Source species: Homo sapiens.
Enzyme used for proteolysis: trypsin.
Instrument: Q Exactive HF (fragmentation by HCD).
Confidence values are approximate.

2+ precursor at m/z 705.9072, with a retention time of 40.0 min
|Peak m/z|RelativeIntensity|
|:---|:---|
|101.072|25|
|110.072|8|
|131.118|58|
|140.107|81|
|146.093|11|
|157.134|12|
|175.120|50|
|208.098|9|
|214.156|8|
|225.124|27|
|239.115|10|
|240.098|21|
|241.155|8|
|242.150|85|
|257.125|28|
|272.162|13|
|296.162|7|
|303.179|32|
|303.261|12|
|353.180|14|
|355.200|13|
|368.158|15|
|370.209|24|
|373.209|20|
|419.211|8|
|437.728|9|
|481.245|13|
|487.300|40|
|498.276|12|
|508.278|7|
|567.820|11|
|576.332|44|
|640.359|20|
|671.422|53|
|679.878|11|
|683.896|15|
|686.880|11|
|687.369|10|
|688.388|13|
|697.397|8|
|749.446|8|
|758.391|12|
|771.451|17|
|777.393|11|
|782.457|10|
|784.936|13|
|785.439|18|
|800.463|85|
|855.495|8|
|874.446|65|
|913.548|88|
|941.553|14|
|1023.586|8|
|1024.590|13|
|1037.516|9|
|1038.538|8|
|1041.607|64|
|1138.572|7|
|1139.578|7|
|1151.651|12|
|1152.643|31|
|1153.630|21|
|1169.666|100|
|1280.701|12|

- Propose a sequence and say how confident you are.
  LQQQLEK[Propionyl]K[Propionyl]QR - 90%

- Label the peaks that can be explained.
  {"101.07": "Q immonium", "175.12": "y1", "214.16": "a2", "225.12": "b2-NH3", "242.15": "b2", "257.13": "internal QQ", "303.18": "y2", "353.18": "b3-NH3", "370.21": "b3", "481.25": "b4-NH3", "487.30": "y3", "576.33": "y8-H2O++", "640.36": "y9-H2O++", "671.42": "y4", "697.40": "prec-NH3++", "782.46": "y5-H2O", "800.46": "y5", "913.55": "y6", "1024.59": "y7-NH3", "1041.61": "y7", "1151.65": "y8-H2O", "1152.64": "y8-NH3", "1169.67": "y8", "1280.70": "y9-NH3"}

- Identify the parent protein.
  tRNA (guanine-N(7)-)-methyltransferase non-catalytic subunit WDR4 (WDR4, P57081), residues 379 to 388.

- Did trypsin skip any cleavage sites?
  No, none.

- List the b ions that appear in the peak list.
  b2 and b3.

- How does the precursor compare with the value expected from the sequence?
  The calculated value is m/z 705.9068, and the resulting error is +0.6 ppm.